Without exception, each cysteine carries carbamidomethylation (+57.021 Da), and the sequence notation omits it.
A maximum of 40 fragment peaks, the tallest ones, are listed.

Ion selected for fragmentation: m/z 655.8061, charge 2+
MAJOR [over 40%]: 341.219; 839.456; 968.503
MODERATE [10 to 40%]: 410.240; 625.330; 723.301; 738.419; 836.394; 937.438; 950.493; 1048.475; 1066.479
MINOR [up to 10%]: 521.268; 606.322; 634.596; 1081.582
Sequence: MLETLSQS[Phospho]PPK, very likely, 90%; or MLETLS[Phospho]QSPPK, long shot, 5%
Theoretical neutral mass: 1309.5989 Da | Precursor error: -1.0 ppm | Explained intensity: 88% | Cleavages seen: 5 of 10 | Source protein: Poly(rC)-binding protein 2 (PCBP2, Q15366) | Precursor neutral mass: 1309.598 Da | Peptide ends: one end was not made by the enzyme
Fragment assignments (best match): 341.22 y3, 723.30 y6, 836.39 y7, 937.44 y8, 1066.48 y9, 410.24 y4-H3PO4, 625.33 y6-H3PO4, 738.42 y7-H3PO4, 839.46 y8-H3PO4, 968.50 y9-H3PO4, 1048.48 y9-H2O, 1081.58 y10-H3PO4

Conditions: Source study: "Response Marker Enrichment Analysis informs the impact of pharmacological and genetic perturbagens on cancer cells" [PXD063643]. The sample was sourced from Homo sapiens. Experimental condition: strain: HL-60; material: acute myeloid leukaemia cell line cells; health: acute myeloid leukaemia; treatment: cytarabine; dose: 2 µM; time: 2 h; extract: phosphopeptide enrichment (TiO2). Proteins were proteolysed with trypsin. Acquisition was done on Q Exactive.